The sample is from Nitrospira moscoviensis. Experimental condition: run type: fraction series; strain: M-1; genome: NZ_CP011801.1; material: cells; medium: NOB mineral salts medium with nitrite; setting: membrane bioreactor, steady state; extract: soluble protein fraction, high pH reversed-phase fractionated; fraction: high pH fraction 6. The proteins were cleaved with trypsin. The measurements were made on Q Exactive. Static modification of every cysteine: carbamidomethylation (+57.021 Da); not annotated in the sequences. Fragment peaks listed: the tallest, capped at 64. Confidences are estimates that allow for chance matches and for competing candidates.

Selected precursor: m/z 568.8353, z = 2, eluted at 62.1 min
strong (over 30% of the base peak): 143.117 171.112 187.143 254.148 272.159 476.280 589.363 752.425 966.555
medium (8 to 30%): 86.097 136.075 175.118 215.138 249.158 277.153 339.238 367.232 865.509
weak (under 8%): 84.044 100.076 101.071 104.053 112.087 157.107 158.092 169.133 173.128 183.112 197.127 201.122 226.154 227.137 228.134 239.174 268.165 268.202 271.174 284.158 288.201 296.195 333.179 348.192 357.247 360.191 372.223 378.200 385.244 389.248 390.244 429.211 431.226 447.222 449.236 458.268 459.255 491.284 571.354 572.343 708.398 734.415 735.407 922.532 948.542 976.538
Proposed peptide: AVTLYLSTLR - secure, 99%
Modified residues: none
Formula: C52H89N13O15
Precursor mass error: -3.6 ppm
Backbone bonds with an ion: 8 of 9
Protein: Putative dihem cytochrome c (NITMOv2_0741, A0A0K2G990)
Residues: 310-319
Protein's organism: Nitrospira moscoviensis
Neutral mass: 1135.656 Da
Stretches of unproven order: A1-V2
What each peak is:
86.097: immonium L/I
112.087: immonium R-NH3
136.075: immonium Y
143.117: a_2
157.107: y_1-H2O
158.092: y_1-NH3
171.112: b_2
173.128: int(VT-CO)
175.118: y_1
183.112: int(VT-H2O)
187.143: int(TL-CO)
197.127: int(TL-H2O)
201.122: int(VT)
215.138: int(TL)
249.158: int(LY-CO)
254.148: b_3-H2O
271.174: y_2-NH3
272.159: b_3
277.153: int(LY)
288.201: y_2
357.247: a_4
360.191: int(TLY-H2O)
367.232: b_4-H2O
372.223: y_3-NH3
378.200: int(TLY)
385.244: b_4
389.248: y_3
458.268: y_4-H2O
459.255: y_4-NH3
476.280: y_4
491.284: int(TLYL)
571.354: y_5-H2O
589.363: y_5
734.415: y_6-H2O
752.425: y_6
865.509: y_7
948.542: y_8-H2O
966.555: y_8